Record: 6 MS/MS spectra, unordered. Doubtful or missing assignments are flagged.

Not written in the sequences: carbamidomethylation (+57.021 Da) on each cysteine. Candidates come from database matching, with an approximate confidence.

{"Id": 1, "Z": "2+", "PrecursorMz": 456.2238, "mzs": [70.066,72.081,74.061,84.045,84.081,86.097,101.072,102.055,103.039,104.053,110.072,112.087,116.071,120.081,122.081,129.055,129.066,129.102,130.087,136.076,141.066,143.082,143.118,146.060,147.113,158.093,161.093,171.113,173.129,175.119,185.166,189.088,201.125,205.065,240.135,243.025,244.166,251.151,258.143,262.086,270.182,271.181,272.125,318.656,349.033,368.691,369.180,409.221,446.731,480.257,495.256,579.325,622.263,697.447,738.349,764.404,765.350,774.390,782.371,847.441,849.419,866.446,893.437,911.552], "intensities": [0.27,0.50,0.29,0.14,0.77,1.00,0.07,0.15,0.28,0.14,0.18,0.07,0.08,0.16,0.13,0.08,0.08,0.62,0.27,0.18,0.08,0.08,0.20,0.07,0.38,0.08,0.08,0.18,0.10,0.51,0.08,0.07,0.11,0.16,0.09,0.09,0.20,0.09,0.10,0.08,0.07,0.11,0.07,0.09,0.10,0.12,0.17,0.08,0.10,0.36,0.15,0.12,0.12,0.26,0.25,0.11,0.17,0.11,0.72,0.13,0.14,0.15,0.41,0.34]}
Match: M(+15.99)GGAVAAYR (prob. 0.99)
Fragment matches: immonium V = 72.081; immonium M = 104.053; immonium R-NH3 = 112.087; immonium Y = 136.076; b2-CH4SO = 141.066; y1-NH3 = 158.093; y1 = 175.119; b2 = 205.065; b3 = 262.086; y3 = 409.221; y4 = 480.257; y5 = 579.325; y8 = 764.404

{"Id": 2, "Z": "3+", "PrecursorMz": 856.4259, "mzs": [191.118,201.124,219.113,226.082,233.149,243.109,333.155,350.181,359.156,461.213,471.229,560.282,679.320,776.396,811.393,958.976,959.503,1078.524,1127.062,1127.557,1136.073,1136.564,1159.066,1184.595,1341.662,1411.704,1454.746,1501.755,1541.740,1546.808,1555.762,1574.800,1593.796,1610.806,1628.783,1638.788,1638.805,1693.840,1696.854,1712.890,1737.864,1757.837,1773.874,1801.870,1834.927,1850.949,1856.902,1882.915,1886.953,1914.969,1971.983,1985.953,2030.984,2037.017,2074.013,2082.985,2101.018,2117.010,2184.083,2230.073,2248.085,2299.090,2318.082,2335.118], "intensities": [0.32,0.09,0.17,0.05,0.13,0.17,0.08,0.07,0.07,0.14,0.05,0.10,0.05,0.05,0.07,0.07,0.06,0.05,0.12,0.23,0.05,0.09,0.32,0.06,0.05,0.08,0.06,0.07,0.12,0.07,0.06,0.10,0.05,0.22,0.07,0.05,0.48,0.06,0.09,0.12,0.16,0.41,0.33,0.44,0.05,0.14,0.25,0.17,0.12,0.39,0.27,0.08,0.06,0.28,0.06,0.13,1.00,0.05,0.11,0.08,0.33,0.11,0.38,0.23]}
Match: IGGGGSGGGGAAAAATALSPGPTAPGGAAMTR (prob. 0.60)
Fragment matches: y4-NH3 = 461.213; y16 = 1454.746; y17 = 1555.762; b25-H2O = 1886.953

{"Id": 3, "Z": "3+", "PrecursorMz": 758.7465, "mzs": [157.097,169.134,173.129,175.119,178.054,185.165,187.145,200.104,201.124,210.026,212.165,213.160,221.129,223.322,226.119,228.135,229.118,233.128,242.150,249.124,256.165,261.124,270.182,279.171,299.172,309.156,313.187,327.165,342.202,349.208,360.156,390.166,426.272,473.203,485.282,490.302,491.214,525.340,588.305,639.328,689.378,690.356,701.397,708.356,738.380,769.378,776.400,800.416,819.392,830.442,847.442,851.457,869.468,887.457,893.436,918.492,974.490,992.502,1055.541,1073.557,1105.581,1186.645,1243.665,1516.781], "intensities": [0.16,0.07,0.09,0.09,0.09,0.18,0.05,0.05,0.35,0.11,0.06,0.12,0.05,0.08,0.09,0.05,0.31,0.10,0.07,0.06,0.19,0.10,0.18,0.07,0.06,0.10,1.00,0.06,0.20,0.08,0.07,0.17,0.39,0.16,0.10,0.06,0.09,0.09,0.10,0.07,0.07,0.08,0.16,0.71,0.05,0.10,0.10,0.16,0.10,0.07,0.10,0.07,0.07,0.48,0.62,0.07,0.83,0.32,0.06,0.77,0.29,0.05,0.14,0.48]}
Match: VAAAAGVGGGRNGGAGRHVLGSGGLR (prob. 0.60)
Fragment matches: y1 = 175.119; b3 = 242.150; b4 = 313.187; b17^2 = 690.356; y18-H2O^2 = 830.442; b18 = 1516.781

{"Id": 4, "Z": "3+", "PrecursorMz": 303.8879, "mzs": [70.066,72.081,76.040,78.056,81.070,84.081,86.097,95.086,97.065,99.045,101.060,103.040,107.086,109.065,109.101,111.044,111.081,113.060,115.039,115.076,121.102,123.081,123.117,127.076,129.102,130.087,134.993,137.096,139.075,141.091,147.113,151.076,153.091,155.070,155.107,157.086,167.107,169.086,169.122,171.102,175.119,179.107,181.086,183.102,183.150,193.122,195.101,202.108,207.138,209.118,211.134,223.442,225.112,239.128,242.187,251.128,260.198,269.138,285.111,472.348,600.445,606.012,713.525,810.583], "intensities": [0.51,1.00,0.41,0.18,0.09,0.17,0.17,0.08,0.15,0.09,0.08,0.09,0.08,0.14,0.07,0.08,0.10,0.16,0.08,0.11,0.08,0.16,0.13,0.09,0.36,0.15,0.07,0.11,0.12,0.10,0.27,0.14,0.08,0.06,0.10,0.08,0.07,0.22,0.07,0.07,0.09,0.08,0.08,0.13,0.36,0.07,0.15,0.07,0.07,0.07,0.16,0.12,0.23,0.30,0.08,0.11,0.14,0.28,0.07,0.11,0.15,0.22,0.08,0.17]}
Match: VPLKIVLK (prob. 0.99)
Fragment matches: immonium P = 70.066; immonium V = 72.081; immonium K-NH3 = 84.081; immonium L/I = 86.097; y1-H2O = 129.102; y1-NH3 = 130.087; y1 = 147.113; y2-H2O = 242.187; y2 = 260.198; y4 = 472.348; y5 = 600.445; y6 = 713.525; y7 = 810.583

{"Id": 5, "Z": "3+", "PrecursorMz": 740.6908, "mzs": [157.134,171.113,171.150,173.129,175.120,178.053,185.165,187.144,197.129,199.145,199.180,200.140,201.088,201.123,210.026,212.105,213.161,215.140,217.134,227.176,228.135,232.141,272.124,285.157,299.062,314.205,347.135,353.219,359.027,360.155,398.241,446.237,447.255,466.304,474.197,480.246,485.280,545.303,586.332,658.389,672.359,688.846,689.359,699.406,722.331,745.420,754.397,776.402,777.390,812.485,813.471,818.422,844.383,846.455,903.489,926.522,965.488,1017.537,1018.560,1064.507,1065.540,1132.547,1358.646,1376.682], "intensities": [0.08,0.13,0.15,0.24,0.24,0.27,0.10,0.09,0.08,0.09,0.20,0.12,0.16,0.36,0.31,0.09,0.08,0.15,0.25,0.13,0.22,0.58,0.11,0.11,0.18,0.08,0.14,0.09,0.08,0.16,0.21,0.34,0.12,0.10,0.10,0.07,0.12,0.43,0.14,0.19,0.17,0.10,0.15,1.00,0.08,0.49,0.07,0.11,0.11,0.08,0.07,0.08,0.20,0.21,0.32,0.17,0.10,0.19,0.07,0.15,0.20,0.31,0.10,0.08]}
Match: M(+15.99)AQGPTLEPFDNGTSLVVDGR (prob. 0.99)
Fragment matches: y1 = 175.120; y2 = 232.141; int(VDG) = 272.124; b3 = 347.135; int(PFD) = 360.155; y4 = 446.237; int(PFDN) = 474.197; y5 = 545.303; y6 = 658.389; y13^2 = 688.846; y7 = 745.420; b8 = 844.383; y8 = 846.455; y9 = 903.489; y10 = 1017.537; y11 = 1132.547; y13 = 1376.682

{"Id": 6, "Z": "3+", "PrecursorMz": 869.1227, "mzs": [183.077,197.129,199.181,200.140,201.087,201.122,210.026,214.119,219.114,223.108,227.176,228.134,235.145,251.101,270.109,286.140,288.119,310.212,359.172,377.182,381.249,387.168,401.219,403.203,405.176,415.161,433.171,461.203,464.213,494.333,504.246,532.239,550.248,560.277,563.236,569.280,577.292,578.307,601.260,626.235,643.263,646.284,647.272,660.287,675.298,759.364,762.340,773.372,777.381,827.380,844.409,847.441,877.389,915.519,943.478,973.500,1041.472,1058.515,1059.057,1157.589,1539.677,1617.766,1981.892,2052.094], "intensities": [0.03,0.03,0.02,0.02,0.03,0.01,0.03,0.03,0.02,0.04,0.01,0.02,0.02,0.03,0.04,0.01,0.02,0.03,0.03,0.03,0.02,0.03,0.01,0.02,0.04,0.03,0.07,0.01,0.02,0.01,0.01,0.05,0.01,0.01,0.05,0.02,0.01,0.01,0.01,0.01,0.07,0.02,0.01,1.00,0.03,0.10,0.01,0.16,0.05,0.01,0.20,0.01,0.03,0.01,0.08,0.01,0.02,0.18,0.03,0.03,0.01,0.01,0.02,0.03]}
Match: FAASIPSVVNVLDAVIKADDTM(+15.99)NAK (prob. 0.60)
Fragment matches: y2-H2O = 200.140; y2-NH3 = 201.122; b2 = 219.114; b4-H2O = 359.172; b4 = 377.182; y20-CH4SO = 2052.094

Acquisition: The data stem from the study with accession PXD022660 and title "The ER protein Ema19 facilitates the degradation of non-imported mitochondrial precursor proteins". Species listed for the study: Chlamydomonas reinhardtii and Saccharomyces cerevisiae. The study asks how the ER membrane protein Ema19 affects the fate of mitochondrial precursor proteins that fail to be imported in yeast. Digestion enzyme: trypsin. Which instrument? Q Exactive HF. Note that fragments of known charge are reported as if singly charged.